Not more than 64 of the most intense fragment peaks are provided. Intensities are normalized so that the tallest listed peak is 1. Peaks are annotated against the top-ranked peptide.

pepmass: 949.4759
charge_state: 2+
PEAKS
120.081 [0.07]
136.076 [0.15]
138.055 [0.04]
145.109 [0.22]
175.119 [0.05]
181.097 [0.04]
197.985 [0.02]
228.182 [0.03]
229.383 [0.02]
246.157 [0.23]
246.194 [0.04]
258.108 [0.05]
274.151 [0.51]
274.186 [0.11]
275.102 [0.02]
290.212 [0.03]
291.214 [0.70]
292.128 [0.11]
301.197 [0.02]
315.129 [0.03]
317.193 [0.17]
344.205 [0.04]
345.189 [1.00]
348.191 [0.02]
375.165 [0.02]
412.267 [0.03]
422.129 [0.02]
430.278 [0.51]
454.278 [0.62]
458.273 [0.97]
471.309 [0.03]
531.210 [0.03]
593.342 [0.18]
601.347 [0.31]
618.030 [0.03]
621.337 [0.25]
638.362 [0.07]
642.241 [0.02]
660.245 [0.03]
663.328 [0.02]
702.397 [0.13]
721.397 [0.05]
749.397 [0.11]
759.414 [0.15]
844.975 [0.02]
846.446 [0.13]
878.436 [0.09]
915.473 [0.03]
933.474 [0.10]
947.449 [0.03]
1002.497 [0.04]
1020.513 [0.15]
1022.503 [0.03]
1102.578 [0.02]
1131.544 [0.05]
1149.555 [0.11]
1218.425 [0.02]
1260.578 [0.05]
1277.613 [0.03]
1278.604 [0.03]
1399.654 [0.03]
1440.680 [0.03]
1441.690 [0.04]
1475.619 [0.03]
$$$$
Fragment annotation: 120.08 [immonium F], 136.08 [immonium Y], 145.11 [cleaved tag], 246.16 [a1], 258.11 [QE internal], 274.15 [b1], 274.19 [y1-NH3], 291.21 [y1], 292.13 [YQ internal], 317.19 [a2], 345.19 [b2], 348.19 [ALY internal], 430.28 [a3], 454.28 [y2], 458.27 [b3], 593.34 [a4], 601.35 [y3], 621.34 [b4], 702.40 [y4], 721.40 [a5], 749.40 [b5], 759.41 [y5], 846.45 [y6], 878.44 [b6], 915.47 [y7-H2O], 933.47 [y7], 947.45 [b7-H2O], 1002.50 [y8-H2O], 1020.51 [y8], 1131.54 [y9-H2O], 1149.56 [y9], 1260.58 [y10-NH3], 1277.61 [y10], 1440.68 [y11], 1441.69 [y11 M+1]
Peptide candidates:
1. [+144.1021]-EALYQESSSGTFYK[+144.1021] (confidence 99%)
Mods: an iTRAQ 4-plex tag on the N-terminus and an iTRAQ 4-plex tag on K14
Molecular formula: C80[13C]6H128N18[15N]2O28
Explained intensity: 90%
Bond coverage: 13 of 13
Residues the ladder does not order: none

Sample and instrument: Species of origin: Mus musculus. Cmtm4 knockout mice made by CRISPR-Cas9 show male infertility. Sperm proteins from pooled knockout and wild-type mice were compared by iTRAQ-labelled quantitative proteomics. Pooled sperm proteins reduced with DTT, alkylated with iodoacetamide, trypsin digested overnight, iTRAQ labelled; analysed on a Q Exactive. Sample conditions: material: sperm; itraq mix: Cmtm4 knockout and wild type. Digestion of the proteins employed trypsin. The spectra were recorded on Q Exactive.